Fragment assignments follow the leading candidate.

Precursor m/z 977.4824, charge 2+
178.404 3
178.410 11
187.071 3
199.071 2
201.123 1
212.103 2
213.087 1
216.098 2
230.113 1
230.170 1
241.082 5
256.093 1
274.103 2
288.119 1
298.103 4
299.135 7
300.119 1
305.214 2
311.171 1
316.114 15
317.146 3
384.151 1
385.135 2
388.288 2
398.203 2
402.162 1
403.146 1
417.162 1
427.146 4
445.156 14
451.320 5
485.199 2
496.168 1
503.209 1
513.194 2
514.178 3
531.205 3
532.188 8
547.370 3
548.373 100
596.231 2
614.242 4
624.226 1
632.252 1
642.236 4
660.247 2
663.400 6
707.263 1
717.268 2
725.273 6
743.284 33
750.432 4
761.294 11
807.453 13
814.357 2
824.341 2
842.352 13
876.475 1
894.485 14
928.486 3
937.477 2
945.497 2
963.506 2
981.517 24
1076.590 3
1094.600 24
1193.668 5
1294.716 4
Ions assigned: 548.373 is y2; 743.284 is b7-H2O; 1094.600 is y8; 981.517 is y7; 316.114 is b3; 445.156 is b4; 894.485 is y6; 807.453 is y5; 842.352 is b8-H2O; 761.294 is b7; 532.188 is b5; 299.135 is int(SQT-H2O); 663.400 is y3; 1193.668 is y9; 241.082 is b2-H2O; 451.320 is y1; 298.103 is b3-H2O; 1294.716 is y10; 427.146 is b4-H2O; 750.432 is y4; 642.236 is b6-H2O; 187.071 is int(EG); 514.178 is b5-H2O; 317.146 is int(SQT); 1076.590 is y8-H2O; 963.506 is y7-H2O; 216.098 is int(SQ); 212.103 is int(QT-H2O); 660.247 is b6; 274.103 is int(GES); 305.214 is intact tag; 403.146 is int(EGES); 632.252 is a6; 402.162 is int(GESQ); 876.475 is y6-H2O; 288.119 is a3; 417.162 is a4; 213.087 is int(DP); 300.119 is int(SDP); 230.113 is int(QT); 256.093 is int(GES-H2O); 201.123 is int(TV)
Putative peptide: (+42.01)-SEGESQTVLSSGSDPK(+304.21), secure
Elemental formula: C74[13C]7H133N19[15N]2O34
Calculated monoisotopic mass: 1952.9499 Da
Mass error: +0.2 ppm
Intensity explained: 85%
Backbone bonds with an ion: 13 of 15
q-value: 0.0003
Precursor neutral mass: 1952.950 Da
Stretches of unproven order: S1-G3

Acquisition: The sample was obtained from Homo sapiens. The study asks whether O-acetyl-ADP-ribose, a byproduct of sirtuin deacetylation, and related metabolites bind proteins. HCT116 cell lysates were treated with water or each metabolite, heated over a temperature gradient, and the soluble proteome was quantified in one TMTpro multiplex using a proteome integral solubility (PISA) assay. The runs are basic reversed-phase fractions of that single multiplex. Conditions of this sample: strain: HCT116; material: cell lysate; extract: soluble fraction after 48-58 °C heat gradient; multiplexed treatments: water control, O-acetyl-ADP-ribose, ADP-ribose, nicotinamide, NAD, AMP (1 mM each). Protease used: trypsin. The peptide ions were fragmented by HCD; the mass spectrometer was Orbitrap Fusion Lumos.